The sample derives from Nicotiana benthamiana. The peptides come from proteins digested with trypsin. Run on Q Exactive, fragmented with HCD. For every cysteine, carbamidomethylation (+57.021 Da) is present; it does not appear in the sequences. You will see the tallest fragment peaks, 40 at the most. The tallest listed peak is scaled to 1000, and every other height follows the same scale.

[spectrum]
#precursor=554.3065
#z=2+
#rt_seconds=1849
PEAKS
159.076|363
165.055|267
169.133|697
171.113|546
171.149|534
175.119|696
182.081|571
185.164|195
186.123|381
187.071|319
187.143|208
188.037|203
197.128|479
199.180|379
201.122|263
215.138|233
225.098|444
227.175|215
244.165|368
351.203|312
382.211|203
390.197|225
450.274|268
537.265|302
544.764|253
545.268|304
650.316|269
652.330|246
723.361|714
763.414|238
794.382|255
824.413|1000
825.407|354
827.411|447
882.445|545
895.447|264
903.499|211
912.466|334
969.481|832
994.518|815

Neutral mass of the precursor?
The value is 1106.598 Da, the product of (m/z − 1.00728) and 2.

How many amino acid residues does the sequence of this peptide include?
11 residues in total.

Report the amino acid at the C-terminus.
Lysine, written K.

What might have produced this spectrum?
IGLTASDVGFK (0.99)

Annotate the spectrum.
171.113 -> b2, 351.203 -> y3, 450.274 -> y4, 652.330 -> y6, 723.361 -> y7, 824.413 -> y8, 994.518 -> y10

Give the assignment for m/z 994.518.
The peak at m/z 994.518 is the ion y10, which here means the last 10 residues (GLTASDVGFK), charge 1+.

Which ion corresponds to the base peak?
That peak, m/z 824.413, is y8: the last 8 residues (TASDVGFK), charge 1+.

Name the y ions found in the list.
y3, y4, y6, y7, y8 and y10.